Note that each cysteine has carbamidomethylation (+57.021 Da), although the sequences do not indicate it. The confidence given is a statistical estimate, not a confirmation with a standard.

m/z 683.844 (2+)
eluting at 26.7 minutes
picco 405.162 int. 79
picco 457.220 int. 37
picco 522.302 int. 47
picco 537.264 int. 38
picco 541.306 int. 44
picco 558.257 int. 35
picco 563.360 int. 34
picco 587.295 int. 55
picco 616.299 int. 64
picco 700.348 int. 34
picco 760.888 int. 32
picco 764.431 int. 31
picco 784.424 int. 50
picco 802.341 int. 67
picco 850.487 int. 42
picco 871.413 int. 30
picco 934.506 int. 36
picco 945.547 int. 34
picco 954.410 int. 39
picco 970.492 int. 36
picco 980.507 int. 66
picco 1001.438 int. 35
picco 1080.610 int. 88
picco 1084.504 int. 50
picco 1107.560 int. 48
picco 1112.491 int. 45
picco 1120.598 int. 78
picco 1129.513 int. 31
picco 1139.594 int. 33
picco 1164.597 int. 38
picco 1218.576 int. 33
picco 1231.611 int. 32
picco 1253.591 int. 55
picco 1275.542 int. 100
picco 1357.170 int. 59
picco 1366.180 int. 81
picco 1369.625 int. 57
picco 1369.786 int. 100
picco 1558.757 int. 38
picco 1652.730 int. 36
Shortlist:
1) DLGTESQ[Deamidated]IFISR [65%]
Precursor neutral mass: 1365.673 Da
Peak annotations:
y8: 980.507
y4: 522.302
y6: 764.431

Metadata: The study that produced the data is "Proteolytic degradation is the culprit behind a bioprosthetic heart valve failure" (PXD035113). Biological source: Homo sapiens. Proteolysis was carried out with trypsin. Spectrometer: maXis.